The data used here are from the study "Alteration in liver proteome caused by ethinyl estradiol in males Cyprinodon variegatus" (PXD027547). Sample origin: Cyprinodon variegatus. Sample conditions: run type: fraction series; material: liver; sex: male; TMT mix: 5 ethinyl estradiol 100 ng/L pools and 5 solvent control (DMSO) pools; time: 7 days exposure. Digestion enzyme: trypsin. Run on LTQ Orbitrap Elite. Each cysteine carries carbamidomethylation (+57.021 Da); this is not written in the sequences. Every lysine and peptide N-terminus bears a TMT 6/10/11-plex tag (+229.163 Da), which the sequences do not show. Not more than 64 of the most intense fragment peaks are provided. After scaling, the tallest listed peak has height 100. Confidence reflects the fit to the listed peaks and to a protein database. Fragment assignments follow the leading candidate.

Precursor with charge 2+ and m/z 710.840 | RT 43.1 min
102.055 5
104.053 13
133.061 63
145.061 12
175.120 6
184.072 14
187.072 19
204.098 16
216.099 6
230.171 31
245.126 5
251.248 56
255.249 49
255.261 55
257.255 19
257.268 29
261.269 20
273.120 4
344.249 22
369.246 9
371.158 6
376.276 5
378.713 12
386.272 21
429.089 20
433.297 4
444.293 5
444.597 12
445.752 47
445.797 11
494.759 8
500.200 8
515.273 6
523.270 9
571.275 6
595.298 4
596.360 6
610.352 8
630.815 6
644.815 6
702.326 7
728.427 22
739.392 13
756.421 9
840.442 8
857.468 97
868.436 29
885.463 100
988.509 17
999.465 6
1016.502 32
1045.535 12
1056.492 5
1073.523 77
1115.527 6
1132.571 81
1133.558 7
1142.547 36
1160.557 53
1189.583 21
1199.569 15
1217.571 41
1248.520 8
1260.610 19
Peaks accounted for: 133.061 -> y(1)+ +N, 204.098 -> y(2)+ +A, 386.272 -> b(1)+ +R, 756.421 -> b(5)+, 885.463 -> b(6)+ +E, 1016.502 -> b(7)+ +M, 1073.523 -> b(8)+ +G, 1160.557 -> b(9)+ +S, 1217.571 -> b(10)+ +G, 644.815 -> b(11)++ +A, 187.072 -> y(2)-NH3+, 610.352 -> b(4)-NH3+, 739.392 -> b(5)-NH3+, 868.436 -> b(6)-NH3+, 1056.492 -> b(8)-NH3+, 1142.547 -> b(9)-H2O+, 1199.569 -> b(10)-H2O+, 728.427 -> a(5)+, 857.468 -> a(6)+, 988.509 -> a(7)+, 1045.535 -> a(8)+, 1189.583 -> a(10)+, 702.326 -> precursor-NH3++, 145.061 -> int. SG, 216.099 -> int. SGA, 273.120 -> int. GSGA, 371.158 -> int. PSGE, 500.200 -> int. PSGEE, 102.055 -> imm(E), 104.053 -> imm(M), 230.171 -> whole tag
Top candidate: RPSGEEMGSGAN
Confidence: firm
Not ruled out: none
Mods: only the fixed ones | Cleavages seen: 8 of 11 | Protein: Apoptosis inhibitor 5 (A0A3Q2DYM0) | Residues: 457-468 | Protein's organism: Cyprinodon variegatus | Termini: one end was not made by the enzyme